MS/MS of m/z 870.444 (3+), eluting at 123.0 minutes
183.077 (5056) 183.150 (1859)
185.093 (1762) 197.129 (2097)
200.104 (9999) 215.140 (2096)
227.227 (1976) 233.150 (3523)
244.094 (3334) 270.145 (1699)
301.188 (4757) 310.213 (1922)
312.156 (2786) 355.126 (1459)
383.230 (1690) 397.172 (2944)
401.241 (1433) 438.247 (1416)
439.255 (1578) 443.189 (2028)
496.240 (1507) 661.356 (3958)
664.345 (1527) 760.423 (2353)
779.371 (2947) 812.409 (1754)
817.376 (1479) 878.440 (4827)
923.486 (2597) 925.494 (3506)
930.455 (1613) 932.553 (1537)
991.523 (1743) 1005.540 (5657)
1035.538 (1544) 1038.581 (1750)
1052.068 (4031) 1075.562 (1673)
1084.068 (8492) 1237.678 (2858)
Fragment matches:
b(2) 200.104
y(20)^2+ 1084.068
b(2)-NH3 183.077
y(3) 301.188
y(20)-CH4SO^2+ 1052.068
y(8) 925.494
DPPS internal 397.172
y(11) 1237.678
b(4) 443.189
y(7) 812.409
y(9) 1038.581
y(20)-NH3^2+ 1075.562
y(19)^2+ 1035.538
PPSDV internal 496.240
y(4) 438.247
Proposed sequence: AQQDPPSDVSSFIAQIIM[Oxidation]LNHPGK 0.90
Theoretical neutral mass: 2608.2955 Da
Matched intensity: 47%
Cleavages seen: 9 of 23
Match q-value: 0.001
Species: Danio rerio
Residues the ladder does not order: A1-Q2, Q3-D4, P6-I13, A14-Q15, M18-N20, P22-K24

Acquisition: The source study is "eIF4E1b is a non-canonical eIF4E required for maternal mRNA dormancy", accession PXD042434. The analysed material came from Danio rerio. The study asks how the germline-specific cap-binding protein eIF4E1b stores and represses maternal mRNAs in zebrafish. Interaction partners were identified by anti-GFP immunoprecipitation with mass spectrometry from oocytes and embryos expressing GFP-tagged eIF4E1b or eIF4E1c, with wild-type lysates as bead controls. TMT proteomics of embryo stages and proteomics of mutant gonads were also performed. Digested with trypsin. The fragmentation method was HCD.